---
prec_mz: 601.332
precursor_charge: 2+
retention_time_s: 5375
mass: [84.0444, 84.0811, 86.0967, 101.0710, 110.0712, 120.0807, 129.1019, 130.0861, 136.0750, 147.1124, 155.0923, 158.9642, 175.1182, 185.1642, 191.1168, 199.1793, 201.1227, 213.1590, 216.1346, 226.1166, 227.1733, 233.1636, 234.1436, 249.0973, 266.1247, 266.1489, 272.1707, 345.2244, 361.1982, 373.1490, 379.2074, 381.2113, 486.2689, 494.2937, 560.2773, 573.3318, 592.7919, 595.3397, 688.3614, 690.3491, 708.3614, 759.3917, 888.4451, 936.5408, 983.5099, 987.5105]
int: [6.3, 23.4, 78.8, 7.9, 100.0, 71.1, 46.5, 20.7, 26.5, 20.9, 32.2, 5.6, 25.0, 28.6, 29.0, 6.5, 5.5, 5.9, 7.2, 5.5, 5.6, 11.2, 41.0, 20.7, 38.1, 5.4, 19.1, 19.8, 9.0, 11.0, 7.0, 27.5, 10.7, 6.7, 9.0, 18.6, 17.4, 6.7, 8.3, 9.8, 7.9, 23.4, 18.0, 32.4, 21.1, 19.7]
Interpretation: HQIVETIFSK - 99%
Chemical formula: C55H88N14O16; Calculated mass: 1200.6503 Da; Share of listed intensity explained: 64%; Backbone bonds with an ion: 7 of 9; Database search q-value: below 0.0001; Protein: Origin recognition complex subunit 1 (ORC1, P54784); Residues: 416-425; Species: Saccharomyces cerevisiae; Order not shown by the fragments: H1-Q2, V4-E5
Fragment ions:
- imm. E-H2O, 84.0444
- imm. K-NH3, 84.0811
- imm. L/I, 86.0967
- imm. Q, 101.0710
- imm. H, 110.0712
- imm. F, 120.0807
- y1-H2O, 129.1019
- y1-NH3, 130.0861
- y1, 147.1124
- internal IV-CO, 185.1642
- internal IV, 213.1590
- y2-H2O, 216.1346
- y2, 234.1436
- b2-NH3, 249.0973
- b2, 266.1247
- b3-H2O, 361.1982
- b3, 379.2074
- y3, 381.2113
- y4, 494.2937
- y5, 595.3397
- b6-H2O, 690.3491
- b6, 708.3614
- y8, 936.5408

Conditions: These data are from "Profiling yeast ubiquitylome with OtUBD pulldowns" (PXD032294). Organism(s): Saccharomyces cerevisiae. Conditions of this sample: material: whole cell lysate, affinity pulldown eluate; medium: YPD; time: mid-exponential phase. enzyme=trypsin. The mass spectrometer was Q Exactive.